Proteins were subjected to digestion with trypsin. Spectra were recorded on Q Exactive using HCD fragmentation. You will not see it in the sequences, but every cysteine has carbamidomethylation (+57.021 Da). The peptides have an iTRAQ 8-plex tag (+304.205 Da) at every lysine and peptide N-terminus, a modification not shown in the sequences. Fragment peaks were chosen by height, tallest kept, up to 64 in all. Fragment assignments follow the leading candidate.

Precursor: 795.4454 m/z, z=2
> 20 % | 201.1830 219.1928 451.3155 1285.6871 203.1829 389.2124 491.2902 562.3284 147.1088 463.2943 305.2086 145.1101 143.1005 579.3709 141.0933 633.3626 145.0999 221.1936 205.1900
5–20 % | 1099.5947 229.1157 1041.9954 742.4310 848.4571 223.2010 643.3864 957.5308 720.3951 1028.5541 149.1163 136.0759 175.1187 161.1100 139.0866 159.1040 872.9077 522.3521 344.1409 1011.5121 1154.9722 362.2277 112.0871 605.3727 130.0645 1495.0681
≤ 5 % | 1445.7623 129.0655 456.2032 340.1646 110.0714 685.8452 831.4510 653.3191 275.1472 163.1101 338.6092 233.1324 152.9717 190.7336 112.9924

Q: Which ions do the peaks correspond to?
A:
136.08  immonium Y
305.21  intact tag
451.32  y1
463.29  a1
491.29  b1
522.35  y2
562.33  b2
579.37  y3
605.37  a3
633.36  b3
720.40  b4
742.43  y4
848.46  b5
957.53  y6
1011.51  b6
1028.55  y7
1099.59  y8

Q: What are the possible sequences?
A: {"WAASQYGAK": "firm"}

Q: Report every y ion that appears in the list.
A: y1, y2, y3, y4, y6, y7 and y8.

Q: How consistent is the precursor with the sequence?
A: Theoretical m/z = 795.4484, thus error = -3.8 ppm.